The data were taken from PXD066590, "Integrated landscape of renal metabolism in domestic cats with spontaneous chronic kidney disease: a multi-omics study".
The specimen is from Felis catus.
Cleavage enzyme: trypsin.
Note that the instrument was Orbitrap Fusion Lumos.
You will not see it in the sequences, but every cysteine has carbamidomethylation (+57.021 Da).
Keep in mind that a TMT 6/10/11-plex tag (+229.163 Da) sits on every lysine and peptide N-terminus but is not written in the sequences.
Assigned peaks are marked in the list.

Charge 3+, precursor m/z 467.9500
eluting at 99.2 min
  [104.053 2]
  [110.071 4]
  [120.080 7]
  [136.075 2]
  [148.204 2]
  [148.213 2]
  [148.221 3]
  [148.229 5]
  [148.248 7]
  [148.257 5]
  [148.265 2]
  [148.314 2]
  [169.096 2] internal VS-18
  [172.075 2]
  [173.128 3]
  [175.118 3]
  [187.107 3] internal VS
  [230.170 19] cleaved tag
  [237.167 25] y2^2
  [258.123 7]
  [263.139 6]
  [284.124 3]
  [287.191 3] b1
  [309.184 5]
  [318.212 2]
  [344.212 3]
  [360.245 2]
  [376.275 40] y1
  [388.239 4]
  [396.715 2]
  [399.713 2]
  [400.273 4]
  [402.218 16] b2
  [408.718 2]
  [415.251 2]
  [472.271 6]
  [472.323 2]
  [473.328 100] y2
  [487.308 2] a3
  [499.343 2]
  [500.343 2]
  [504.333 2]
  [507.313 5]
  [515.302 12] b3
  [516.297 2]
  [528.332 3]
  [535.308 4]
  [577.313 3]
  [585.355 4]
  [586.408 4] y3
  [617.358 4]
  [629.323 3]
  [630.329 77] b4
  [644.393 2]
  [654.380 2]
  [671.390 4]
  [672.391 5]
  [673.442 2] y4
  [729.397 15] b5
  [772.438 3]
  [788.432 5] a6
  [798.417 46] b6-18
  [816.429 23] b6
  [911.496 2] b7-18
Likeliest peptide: GDIDVSLPK [almost certain, 99%]
Modified residues: only the fixed ones
Theoretical neutral mass: 1400.8281 Da
Error: +0.1 ppm
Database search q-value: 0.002
Observed mass: 1400.828 Da